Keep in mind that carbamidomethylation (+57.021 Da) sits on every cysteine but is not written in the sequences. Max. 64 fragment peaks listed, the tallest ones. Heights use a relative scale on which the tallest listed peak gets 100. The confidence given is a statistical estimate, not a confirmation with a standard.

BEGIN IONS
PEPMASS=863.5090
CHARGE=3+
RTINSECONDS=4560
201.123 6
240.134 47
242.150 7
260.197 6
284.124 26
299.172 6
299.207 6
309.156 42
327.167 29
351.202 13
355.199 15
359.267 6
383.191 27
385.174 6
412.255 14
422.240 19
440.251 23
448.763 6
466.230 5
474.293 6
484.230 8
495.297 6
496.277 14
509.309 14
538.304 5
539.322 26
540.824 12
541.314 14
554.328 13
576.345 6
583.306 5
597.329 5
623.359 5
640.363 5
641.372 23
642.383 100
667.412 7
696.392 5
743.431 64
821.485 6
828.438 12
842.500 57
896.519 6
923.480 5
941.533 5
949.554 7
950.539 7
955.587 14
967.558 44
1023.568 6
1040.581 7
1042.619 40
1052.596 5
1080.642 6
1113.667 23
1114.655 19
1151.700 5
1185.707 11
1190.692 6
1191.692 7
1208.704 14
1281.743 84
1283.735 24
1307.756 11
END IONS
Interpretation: VGGINLLTAGALAGVPAASLVTPADVIK (99%)
Formula: C117H202N30O35 | Error: +4.0 ppm | Matched intensity: 71% | From protein: Electrogenic aspartate/glutamate antiporter SLC25A12, mitochondrial (Slc25a12, Q8BH59) | Residues: 516-543 | Precursor neutral mass: 2587.505 Da | Order taken from the database: V1-L6, T8-G10, P16-A17, P23-A24, I27-K28
Fragment annotation: int. SL = 201.123, int. PAA = 240.134, int. GAL = 242.150, y(2) = 260.197, int. PAD = 284.124, int. PAAS = 327.167, y(3) = 359.267, int. PADV = 383.191, int. TPAD = 385.174, int. PAASL = 440.251, y(4) = 474.293, int. PADVI = 496.277, int. PAASLV = 539.322, b(6) = 554.328, y(13)++ = 641.372, y(6) = 642.383, b(7) = 667.412, y(7) = 743.431, b(9)-H2O = 821.485, y(8) = 842.500, b(10) = 896.519, b(11)-H2O = 949.554, b(11)-NH3 = 950.539, y(9) = 955.587, b(11) = 967.558, y(10) = 1042.619, b(12) = 1080.642, y(11) = 1113.667, b(13) = 1151.700, b(14)-H2O = 1190.692, b(14)-NH3 = 1191.692, b(14) = 1208.704, y(13) = 1281.743, b(15) = 1307.756

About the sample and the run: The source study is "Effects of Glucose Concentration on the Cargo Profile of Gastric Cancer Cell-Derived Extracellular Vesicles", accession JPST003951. Organism of origin: Mus musculus. The sample: strain: GAN-KP gastric cancer cells; material: extracellular vesicles from conditioned medium. Peptides were produced with trypsin as the protease. MS used: Q Exactive.